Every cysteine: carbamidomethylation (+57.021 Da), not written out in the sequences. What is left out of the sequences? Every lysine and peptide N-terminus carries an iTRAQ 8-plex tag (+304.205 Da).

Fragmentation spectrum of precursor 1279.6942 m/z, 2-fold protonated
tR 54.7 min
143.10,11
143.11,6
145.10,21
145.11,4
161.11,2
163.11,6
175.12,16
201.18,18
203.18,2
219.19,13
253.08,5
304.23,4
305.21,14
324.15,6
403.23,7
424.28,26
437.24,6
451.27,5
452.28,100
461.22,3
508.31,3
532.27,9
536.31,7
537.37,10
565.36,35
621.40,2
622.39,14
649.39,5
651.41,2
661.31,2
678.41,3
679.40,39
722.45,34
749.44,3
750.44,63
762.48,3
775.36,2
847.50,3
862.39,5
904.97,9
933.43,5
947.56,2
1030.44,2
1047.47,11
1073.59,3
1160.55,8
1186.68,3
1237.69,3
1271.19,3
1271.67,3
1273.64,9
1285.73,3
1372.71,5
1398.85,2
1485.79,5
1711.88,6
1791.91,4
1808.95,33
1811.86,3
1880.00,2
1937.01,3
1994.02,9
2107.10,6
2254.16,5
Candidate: FIGGAPPELVLLNASNEEVER (very strong)
Molecular formula: C107[13C]7H184N29[15N]O36
Explained intensity: 78%
Bond coverage: 18 of 20
Source protein: Selenoprotein M (C7M84_015332, A0A3R7Q2A6)
Species: Penaeus vannamei
Precursor neutral mass: 2557.374 Da
Order not fixed by the main ion series: P7-E8, V19-E20
Annotated peaks: 452.28 [b1]; 750.44 [b5]; 679.40 [b4]; 565.36 [b2]; 722.45 [a5]; 1808.95 [y16]; 424.28 [a1]; 175.12 [y1]; 622.39 [b3]; 1047.47 [y9]; 537.37 [a2]; 1994.02 [y19]; 904.97 [y16++]; 1273.64 [y11]; 532.27 [y4]; 1160.55 [y10]; 536.31 [internal-PPELV]; 403.23 [y3]; 2107.10 [y20]; 1711.88 [y15]; 437.24 [internal-PPEL]; 324.15 [internal-PPE]; 1485.79 [y13]; 933.43 [y8]; 1372.71 [y12]; 862.39 [y7]; 649.39 [internal-PPELVL]; 1791.91 [y16-NH3]; 1937.01 [y18]; 1285.73 [b10]; 1186.68 [b9]; 1073.59 [b8]; 847.50 [b6]; 1271.19 [parent-NH3++]; 651.41 [a4]; 661.31 [y5]; 1880.00 [y17]; 1030.44 [y9-NH3]; 775.36 [y6]

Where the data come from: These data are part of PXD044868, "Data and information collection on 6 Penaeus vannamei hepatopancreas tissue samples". Source species: Penaeus vannamei. Sample details: material: hepatopancreas; treatment: white spot syndrome virus infection; time: 12 h post infection. Proteins were digested with trypsin. Mass spectrometer used: Q Exactive HF.